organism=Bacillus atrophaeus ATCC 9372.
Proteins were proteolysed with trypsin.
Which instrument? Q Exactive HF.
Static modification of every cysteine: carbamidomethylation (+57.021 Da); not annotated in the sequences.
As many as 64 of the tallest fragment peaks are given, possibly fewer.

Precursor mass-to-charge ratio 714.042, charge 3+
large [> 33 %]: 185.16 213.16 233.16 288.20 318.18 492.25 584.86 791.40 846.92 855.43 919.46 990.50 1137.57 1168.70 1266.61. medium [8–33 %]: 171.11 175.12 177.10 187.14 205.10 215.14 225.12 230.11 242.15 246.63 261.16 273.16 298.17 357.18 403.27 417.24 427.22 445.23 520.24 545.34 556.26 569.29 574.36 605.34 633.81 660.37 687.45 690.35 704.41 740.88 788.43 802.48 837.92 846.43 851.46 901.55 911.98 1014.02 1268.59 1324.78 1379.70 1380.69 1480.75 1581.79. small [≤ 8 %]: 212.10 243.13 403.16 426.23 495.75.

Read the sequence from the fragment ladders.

In neutral form, the 3+ precursor at m/z 714.042 has a mass of 2139.104 Da.

y ladder from the C-terminus, baseline water + proton = 19.018:
y1 175.12: +156.10 = R
y2 288.20: +113.08 = L/I
y3 417.24: +129.04 = E
y4 545.34: +128.10 = K
y6 788.43: +243.09 = a gap that fits D + Q, or E + N, or G + W (order open)
y7 919.46: +131.03 = M
y8 990.50: +71.04 = A
y9 1137.57: +147.07 = F
y10 1266.61: +129.04 = E
y11 1379.70: +113.09 = L/I
y13 1581.79: +202.09 = a gap that fits A + M, or T + T (order open)
Remainder from the last y ion to MH+: 558.32 = residues not identified by this step

b-ion ladder, read starting at the N-terminus, from a single proton (1.007):
b2 171.11: +170.10 = a gap that fits A + V, or G + L/I (order open)
b3 318.18: +147.07 = F
b 660.37: +342.19 = a gap that fits R + W (order open)
b 1480.75: +820.38 = residues not identified by this step

b 318.18 plus y 1581.79 differs from the neutral mass plus two protons by 241.15 = a gap that fits L/I + Q (order open)
b 660.37 plus y 1581.79 differs from the neutral mass plus two protons by 101.04 = T
b 660.37 plus y 1379.70 differs from the neutral mass plus two protons by 101.05 = T
b 1480.75 plus y 788.43 differs from the neutral mass plus two protons by 128.06 = Q
b 1480.75 plus y 545.34 differs from the neutral mass plus two protons by 115.03 = D

Sequence with mass gaps: {170.10}F{241.15}TTLEFAMQDKELR. L = Leu or Ile.

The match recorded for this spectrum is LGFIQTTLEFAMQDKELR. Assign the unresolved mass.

The gap of 170.10 is LG, calculated 170.106.
The gap of 241.15 is IQ, calculated 241.143.
Calculated mass 2139.103 Da; observed 2139.104 Da.

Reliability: 0.99
Assigned peaks:
mz,ion
318.18,b3
1137.57,y9
990.50,y8
846.92,y14-NH3^2+
791.40,y13^2+
1266.61,y10
919.46,y7
855.43,y14^2+
233.16,internal FI-CO
288.20,y2
242.15,internal IQ
545.34,y4
788.43,y6
846.43,y14-H2O^2+
740.88,y12^2+
690.35,y11^2+
911.98,y15^2+
660.37,b6
569.29,y9^2+
171.11,b2
1380.69,y11 13C
175.12,y1
1480.75,b13
1379.70,y11
633.81,y10^2+
1581.79,y13
417.24,y3
230.11,internal QT
1014.02,y17^2+
187.14,internal TL-CO
177.10,internal GF-CO
205.10,internal GF
215.14,internal TL
225.12,internal LE-H2O
445.23,internal TTLE
261.16,internal FI
243.13,internal LE
212.10,internal QT-H2O
495.75,y8^2+